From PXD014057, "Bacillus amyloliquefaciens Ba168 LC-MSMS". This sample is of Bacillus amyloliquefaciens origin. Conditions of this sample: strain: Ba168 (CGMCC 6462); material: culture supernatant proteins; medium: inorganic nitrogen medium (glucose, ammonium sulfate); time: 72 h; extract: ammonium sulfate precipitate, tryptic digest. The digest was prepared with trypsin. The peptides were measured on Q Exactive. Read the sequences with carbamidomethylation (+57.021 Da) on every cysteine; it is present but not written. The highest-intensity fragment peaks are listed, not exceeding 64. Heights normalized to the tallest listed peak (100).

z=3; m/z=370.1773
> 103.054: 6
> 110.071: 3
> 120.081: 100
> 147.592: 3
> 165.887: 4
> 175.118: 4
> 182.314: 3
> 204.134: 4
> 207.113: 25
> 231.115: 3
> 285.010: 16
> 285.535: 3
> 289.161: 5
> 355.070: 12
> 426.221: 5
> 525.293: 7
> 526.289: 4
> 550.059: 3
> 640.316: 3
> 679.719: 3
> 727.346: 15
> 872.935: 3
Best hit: FSFSDVHNR (near certain)
Chemical formula: C49H69N15O15
Mass error: +0.3 ppm
Cleavages seen: 6 of 8
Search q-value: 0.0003
Observed mass: 1107.510 Da
Residues whose order the peaks leave open: F1-F3
Fragment ions: 175.12 y1; 289.16 y2; 426.22 y3; 525.29 y4; 640.32 y5; 727.35 y6; 207.11 a2; 110.07 immonium H; 120.08 immonium F